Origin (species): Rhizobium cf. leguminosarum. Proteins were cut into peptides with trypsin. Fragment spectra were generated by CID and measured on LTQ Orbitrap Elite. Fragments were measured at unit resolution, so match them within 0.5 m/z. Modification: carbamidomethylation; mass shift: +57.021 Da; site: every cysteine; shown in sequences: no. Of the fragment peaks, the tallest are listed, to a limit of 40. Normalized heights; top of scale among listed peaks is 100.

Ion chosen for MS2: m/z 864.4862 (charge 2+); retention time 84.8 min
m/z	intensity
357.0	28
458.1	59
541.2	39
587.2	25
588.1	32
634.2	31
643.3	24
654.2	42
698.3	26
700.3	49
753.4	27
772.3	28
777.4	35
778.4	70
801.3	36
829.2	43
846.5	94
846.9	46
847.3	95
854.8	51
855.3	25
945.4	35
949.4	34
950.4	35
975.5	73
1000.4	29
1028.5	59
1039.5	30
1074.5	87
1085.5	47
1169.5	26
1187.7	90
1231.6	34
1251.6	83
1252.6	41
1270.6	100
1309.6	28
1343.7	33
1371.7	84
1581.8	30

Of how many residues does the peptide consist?
The peptide is 17 residues long.

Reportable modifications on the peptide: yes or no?
No modifications to list.

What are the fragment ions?
- 1270.6: b13+
- 847.3: y8+
- 1187.7: y11+
- 1074.5: y10+
- 1371.7: b14+
- 975.5: y9+
- 458.1: y4+
- 1028.5: b10+
- 700.3: y7+
- 1085.5: b11+
- 654.2: b7+
- 541.2: b6+
- 1343.7: y13+
- 1581.8: b16+
- 1000.4: a10+
- 357.0: y3+
- 753.4: b8+
- 855.3: precursor-H2O++
- 643.3: y6+

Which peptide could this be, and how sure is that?
* GEVVGVIVQFGGQTPLK (0.99)

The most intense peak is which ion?
mz=1270.6; ion=b13+; description=the first 13 residues (GEVVGVIVQFGGQ), charge 1+

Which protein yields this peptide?
Carbamoyl phosphate synthase large chain (carB, A0A154IBE9, Rhizobium leguminosarum), residues 697 to 713 (shared; other genes: 1).

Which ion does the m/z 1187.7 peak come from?
The peak at m/z 1187.7 is the ion y11+, which here means the last 11 residues (IVQFGGQTPLK), charge 1+.